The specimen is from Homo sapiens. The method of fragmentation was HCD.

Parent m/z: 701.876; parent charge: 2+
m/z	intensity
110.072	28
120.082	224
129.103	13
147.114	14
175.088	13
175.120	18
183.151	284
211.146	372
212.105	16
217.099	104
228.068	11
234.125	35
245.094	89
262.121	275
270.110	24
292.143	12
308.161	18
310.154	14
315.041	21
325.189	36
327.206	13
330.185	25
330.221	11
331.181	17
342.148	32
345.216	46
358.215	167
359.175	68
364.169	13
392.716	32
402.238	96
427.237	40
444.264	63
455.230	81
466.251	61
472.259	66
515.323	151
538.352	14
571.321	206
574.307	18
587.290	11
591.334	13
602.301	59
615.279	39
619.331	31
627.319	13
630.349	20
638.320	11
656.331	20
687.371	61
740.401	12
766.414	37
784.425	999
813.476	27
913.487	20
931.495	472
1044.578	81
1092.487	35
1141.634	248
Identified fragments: y8+ at 784.425; y9+ at 931.495; int. PL at 211.146; int. PL-CO at 183.151; b2+ at 262.121; y11+ at 1141.634; immonium F at 120.082; y11++ at 571.321; int. PLF at 358.215; y5+ at 515.323; y4+ at 402.238; b2-NH3+ at 245.094; y10+ at 1044.578; b4-NH3+ at 455.230; b3+ at 359.175; b4+ at 472.259; a4+ at 444.264; y7+ at 687.371; y9++ at 466.251; b5-NH3+ at 602.301; y3+ at 345.216; y8-H2O+ at 766.414; int. NPL at 325.189; a2+ at 234.125; y8++ at 392.716; b3-NH3+ at 342.148; b5+ at 619.331; int. PGD at 270.110; y6+ at 630.349; y9-H2O+ at 913.487; a3+ at 331.181; int. NP at 212.105; y1+ at 147.114; a5+ at 591.334; int. PLFPGD at 627.319; y3-H2O+ at 327.206; y1-H2O+ at 129.103
Candidate sequences:
  FNPLFPGDLGPTK: confident, 99%
PTMs: none
Chemical formula: C67H99N15O18
Theoretical neutral mass: 1401.7293 Da
Explained intensity: 90%
Backbone bonds with an ion: 10 of 12
Neutral mass: 1401.737 Da